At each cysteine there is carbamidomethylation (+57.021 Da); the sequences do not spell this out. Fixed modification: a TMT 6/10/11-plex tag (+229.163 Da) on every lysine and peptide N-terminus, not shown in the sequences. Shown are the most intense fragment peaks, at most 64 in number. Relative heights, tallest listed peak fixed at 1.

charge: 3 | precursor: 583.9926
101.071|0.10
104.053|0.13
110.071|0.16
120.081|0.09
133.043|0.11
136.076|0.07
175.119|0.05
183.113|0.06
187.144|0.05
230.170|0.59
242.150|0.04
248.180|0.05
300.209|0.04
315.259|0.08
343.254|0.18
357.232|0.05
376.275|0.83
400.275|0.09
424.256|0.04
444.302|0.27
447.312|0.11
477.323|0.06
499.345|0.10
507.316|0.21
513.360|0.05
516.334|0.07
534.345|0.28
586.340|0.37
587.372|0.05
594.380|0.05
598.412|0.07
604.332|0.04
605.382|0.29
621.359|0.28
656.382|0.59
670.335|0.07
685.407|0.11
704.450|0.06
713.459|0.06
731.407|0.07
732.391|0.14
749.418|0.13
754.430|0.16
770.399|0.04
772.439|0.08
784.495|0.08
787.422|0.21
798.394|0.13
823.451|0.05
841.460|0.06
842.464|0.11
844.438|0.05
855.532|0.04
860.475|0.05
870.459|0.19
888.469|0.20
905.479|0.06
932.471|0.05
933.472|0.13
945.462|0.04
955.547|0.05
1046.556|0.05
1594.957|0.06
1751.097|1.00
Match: ITPDMTLQNMK
P(correct): 0.99
Modified residues: only the fixed ones | Molecular formula: C70[13C]8H134N16[15N]2O22S2 | Backbone bonds with an ion: 9 of 10 | Protein: E3 SUMO-protein ligase RanBP2 (RANBP2, P49792) | Location: 2386-2396 | Protein's organism: Homo sapiens | Observed mass: 1748.956 Da
Peaks accounted for: {"imm. Q": 101.07, "imm. M": 104.05, "intact tag": 230.17, "a1": 315.26, "b1": 343.25, "y1": 376.28, "b2": 444.30, "y2": 507.32, "a3": 513.36, "y3-NH3": 604.33, "y3": 621.36, "b4": 656.38, "y4-H2O": 731.41, "y4-NH3": 732.39, "y4": 749.42, "b5": 787.42, "a6": 860.48, "b6-H2O": 870.46, "b6": 888.47}

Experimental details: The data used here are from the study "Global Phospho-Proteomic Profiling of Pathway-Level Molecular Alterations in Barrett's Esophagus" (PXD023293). The sample comes from Homo sapiens. Conditions of this sample: material: esophageal biopsy; multiplexed: Barrett's esophagus, paired adjacent normal and non-Barrett's control biopsies. Digestion of the proteins employed trypsin. Instrument for these spectra: Q Exactive HF-X. Fragment m/z values are singly charged equivalents where a charge could be assigned, and as recorded otherwise.